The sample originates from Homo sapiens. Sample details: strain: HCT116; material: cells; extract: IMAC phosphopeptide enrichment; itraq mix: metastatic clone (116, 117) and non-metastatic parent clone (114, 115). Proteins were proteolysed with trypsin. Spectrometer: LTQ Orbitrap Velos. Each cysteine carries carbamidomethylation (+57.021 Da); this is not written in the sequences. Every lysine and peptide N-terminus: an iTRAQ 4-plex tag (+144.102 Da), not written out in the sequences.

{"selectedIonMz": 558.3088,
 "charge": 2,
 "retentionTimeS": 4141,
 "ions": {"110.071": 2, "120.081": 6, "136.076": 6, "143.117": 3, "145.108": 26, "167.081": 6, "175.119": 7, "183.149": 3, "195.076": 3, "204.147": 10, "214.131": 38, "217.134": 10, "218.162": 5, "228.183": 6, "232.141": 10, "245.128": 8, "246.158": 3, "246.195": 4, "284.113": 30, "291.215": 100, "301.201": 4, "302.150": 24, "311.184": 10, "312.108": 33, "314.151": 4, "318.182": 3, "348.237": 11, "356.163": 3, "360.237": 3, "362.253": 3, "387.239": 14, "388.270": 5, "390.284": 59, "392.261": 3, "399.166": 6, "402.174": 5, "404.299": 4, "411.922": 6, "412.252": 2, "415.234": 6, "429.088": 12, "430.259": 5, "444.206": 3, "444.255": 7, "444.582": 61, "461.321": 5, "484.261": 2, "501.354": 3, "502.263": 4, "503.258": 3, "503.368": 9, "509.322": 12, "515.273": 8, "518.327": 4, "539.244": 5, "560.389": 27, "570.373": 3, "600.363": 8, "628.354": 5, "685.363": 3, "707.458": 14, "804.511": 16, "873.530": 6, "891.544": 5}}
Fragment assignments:
y1 +K 291.215
y2 +V 390.284
y3 +I 503.368
y4 +G 560.389
y5 +F 707.458
y6 +P 804.511
b1 +S(+79.97) 312.108
b2-H3PO4 311.184
b4-H3PO4 515.273
b5-H3PO4 628.354
a1 284.113
precursor-H3PO4^2 509.322
int. PF-CO 217.134
int. PF 245.128
int. PFG 302.150
int. FGI 318.182
int. PFGI 415.234
imm(F) 120.081
whole tag 145.108
Suggested sequence: S(+79.97)PFGIVK
Conf.: 0.99
Elemental formula: C44[13C]6H83N10[15N]2O14P
Calculated monoisotopic mass: 1114.6031 Da
Precursor mass error: -0.1 ppm
Matched intensity: 56%
Source protein: Zinc finger protein 638 (ZNF638, Q14966)
Protein positions: 383-389
Observed mass: 1114.603 Da
Order not shown by the fragments: none